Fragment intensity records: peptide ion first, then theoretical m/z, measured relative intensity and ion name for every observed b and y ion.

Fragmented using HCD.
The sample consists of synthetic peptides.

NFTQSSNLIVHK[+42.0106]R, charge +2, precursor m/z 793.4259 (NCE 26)
175.119 17 y1
262.119 46 b2
345.224 18 y2
363.166 17 b3
482.283 77 y3
491.225 8 b4
548.317 5 y9²⁺
578.257 9 b5
581.352 77 y4
612.346 30 y10²⁺
662.870 100 y11²⁺
694.436 45 y5
736.404 29 y12²⁺
807.520 8 y6
892.416 28 b8
921.563 22 y7
1005.500 18 b9
1008.595 51 y8
1095.627 97 y9
1104.568 6 b10
1223.686 47 y10
1241.627 10 b11
1324.733 45 y11
1411.733 17 b12

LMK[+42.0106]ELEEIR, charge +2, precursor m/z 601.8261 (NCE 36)
175.119 19 y1
245.132 7 b2
288.203 33 y2
415.237 14 b3
417.246 15 y3
479.764 8 y7²⁺
544.280 3 b4
545.284 4 y8²⁺
546.288 23 y4
659.372 60 y5
788.415 91 y6
958.520 100 y7
1089.561 19 y8

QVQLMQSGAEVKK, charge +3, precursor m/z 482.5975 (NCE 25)
147.113 20 y1
228.134 20 b2
275.208 7 y2
316.192 7 y6²⁺
356.193 7 b3
359.708 27 y7²⁺
374.276 7 y3
423.738 27 y8²⁺
469.277 20 b4
489.258 93 y9²⁺
503.319 13 y4
545.800 100 y10²⁺
574.356 13 y5
600.317 13 b5
609.829 73 y11²⁺
631.377 40 y6
718.409 87 y7
846.468 27 y8
977.508 13 y9

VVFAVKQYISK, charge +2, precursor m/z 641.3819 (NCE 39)
147.113 52 y1
199.144 99 b2
234.145 100 y2
346.213 37 b3
347.229 11 y3
417.250 39 b4
468.779 12 y8²⁺
510.292 37 y4
542.313 26 y9²⁺
638.351 44 y5
766.446 72 y6
772.472 17 b7
865.514 45 y7
936.551 58 y8
1083.620 50 y9

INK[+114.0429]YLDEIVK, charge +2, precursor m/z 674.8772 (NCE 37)
147.113 52 y1
228.134 14 b2
246.181 51 y2
359.265 19 y3
470.272 29 b3
488.308 31 y4
561.314 13 y8²⁺
603.335 40 y5
618.335 6 y9²⁺
633.336 10 b4
716.419 70 y6
746.420 2 b5
879.482 100 y7
990.489 13 b7
1103.573 3 b8
1121.620 22 y8
1235.663 11 y9

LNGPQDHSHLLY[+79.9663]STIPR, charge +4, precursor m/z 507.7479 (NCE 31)
175.119 19 y1
228.134 15 b2
272.172 100 y2
285.156 4 b3
385.256 18 y3
465.228 19 y7²⁺
486.303 23 y4
493.726 17 b9²⁺
521.770 14 y8²⁺
550.268 9 b10²⁺
573.336 45 y5
581.945 41 y14³⁺
590.300 4 y9²⁺
600.952 77 y15³⁺
638.967 15 y16³⁺
702.345 25 y11²⁺
728.324 4 b12²⁺
759.859 18 y12²⁺
816.365 80 y6
872.414 17 y14²⁺
929.449 39 y7
1042.533 15 y8

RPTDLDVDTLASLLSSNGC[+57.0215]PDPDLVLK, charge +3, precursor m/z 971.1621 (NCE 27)
147.113 20 y1
260.197 38 y2
359.265 17 y3
448.758 7 y8²⁺
472.349 9 y4
507.249 18 b9²⁺
563.791 23 b10²⁺
583.320 6 b5
599.309 49 b11²⁺
642.825 39 b12²⁺
684.429 59 y6
698.347 9 b6
699.367 12 b13²⁺
755.909 24 b14²⁺
797.415 14 b7
799.425 19 b15²⁺
896.509 100 y8
912.442 20 b8
928.473 22 b18²⁺
1013.490 29 b9
1056.539 20 y9
1113.561 41 y10
1126.574 18 b10
1197.611 26 b11
1221.625 7 y23²⁺
1227.604 23 y11
1279.139 11 y24²⁺
1284.643 20 b12
1314.636 30 y12
1326.645 6 b25²⁺
1397.727 22 b13
1401.668 46 y13
1510.811 19 b14
1514.752 19 y14

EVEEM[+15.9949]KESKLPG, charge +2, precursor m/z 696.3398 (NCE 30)
173.092 100 y2
229.118 7 b2
286.176 10 y3
582.284 3 y10²⁺
610.297 7 b10²⁺
658.824 2 b11²⁺
758.441 3 y7
891.376 4 b7
905.476 2 y8
978.408 2 b8
1106.503 6 b9
1219.588 24 b10

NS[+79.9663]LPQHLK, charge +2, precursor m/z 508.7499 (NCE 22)
147.113 10 y1
260.197 8 y2
282.049 12 b2
311.687 3 y5²⁺
368.229 4 y6²⁺
395.133 4 b3
397.256 3 y3
525.314 2 y4
622.367 100 y5
735.451 13 y6
757.303 2 b6
870.387 4 b7

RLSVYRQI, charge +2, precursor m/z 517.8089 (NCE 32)
132.102 12 y1
260.160 10 y2
270.192 6 b2
357.224 8 b3
388.232 100 b6²⁺
452.262 24 b7²⁺
456.293 53 b4
579.325 8 y4
619.356 60 b5
678.393 11 y5
765.425 52 y6
775.457 12 b6
878.509 51 y7

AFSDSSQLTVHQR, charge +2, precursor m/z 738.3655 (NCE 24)
175.119 17 y1
219.113 33 b2
303.178 33 y2
440.236 83 y3
528.283 33 y9²⁺
539.305 33 y4
585.797 17 y10²⁺
629.313 100 y11²⁺
640.353 67 y5
702.847 17 y12²⁺
753.437 50 y6
836.378 17 b8
881.495 33 y7
968.527 33 y8
1055.559 17 y9
1173.553 17 b11
1257.618 33 y11

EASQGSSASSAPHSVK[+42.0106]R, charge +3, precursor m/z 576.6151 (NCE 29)
175.119 5 y1
201.087 19 b2
345.224 3 y2
383.222 31 y6²⁺
418.741 4 y7²⁺
444.293 4 y3
462.257 9 y8²⁺
505.773 36 y9²⁺
531.325 10 y4
541.291 38 y10²⁺
584.807 28 y11²⁺
628.323 29 y12²⁺
656.834 100 y13²⁺
668.384 5 y5
720.863 16 y14²⁺
764.379 18 y15²⁺
765.437 68 y6
836.474 12 y7
923.506 14 y8
1010.538 10 y9
1081.575 4 y10

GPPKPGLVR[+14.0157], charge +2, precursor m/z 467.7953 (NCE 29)
155.081 48 b2
189.135 9 y1
252.134 10 b3
380.229 5 b4
390.758 4 y7²⁺
439.285 16 y8²⁺
458.309 3 y4
555.361 93 y5
683.456 15 y6
746.456 2 b8
780.509 100 y7

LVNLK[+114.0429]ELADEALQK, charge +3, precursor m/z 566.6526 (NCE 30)
147.113 23 y1
213.160 62 b2
275.171 17 y2
327.203 39 b3
388.255 17 y3
440.287 12 b4
459.293 23 y4
588.335 26 y5
620.333 16 b10²⁺
629.836 60 y10²⁺
682.425 7 b5
686.378 41 y11²⁺
703.362 87 y6
712.393 12 b12²⁺
743.399 68 y12²⁺
774.399 100 y7
776.422 10 b13²⁺
792.933 23 y13²⁺
811.467 25 b6
887.483 49 y8
924.551 8 b7
1016.526 55 y9
1258.664 12 y10